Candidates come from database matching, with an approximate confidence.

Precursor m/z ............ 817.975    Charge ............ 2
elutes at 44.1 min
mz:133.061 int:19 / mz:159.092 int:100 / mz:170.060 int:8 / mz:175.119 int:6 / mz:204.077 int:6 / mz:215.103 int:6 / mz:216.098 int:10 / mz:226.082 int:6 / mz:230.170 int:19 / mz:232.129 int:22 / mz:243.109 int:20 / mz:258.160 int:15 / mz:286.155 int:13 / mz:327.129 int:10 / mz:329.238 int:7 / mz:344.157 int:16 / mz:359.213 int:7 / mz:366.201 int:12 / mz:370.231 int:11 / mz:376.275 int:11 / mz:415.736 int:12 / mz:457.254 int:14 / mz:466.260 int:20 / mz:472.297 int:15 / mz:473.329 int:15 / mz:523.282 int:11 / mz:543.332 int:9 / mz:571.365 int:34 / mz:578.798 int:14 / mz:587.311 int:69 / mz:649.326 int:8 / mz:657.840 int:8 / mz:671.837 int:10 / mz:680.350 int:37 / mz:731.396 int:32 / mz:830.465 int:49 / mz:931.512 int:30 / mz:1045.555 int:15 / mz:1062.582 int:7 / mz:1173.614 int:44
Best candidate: [TMT6plex]-VVDYVDELPK[TMT6plex] (moderate)
Fragment assignments: 230.170 cleaved tag; 329.238 b1; 376.275 y1; 473.329 y2; 543.332 b3

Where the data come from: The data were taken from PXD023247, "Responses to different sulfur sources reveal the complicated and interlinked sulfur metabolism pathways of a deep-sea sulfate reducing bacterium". The material is from Oceanidesulfovibrio marinus. Sample conditions: run type: fraction series; strain: CS1; material: cells. Cleavage enzyme: trypsin. Recorded with HCD fragmentation (instrument: Q Exactive Plus).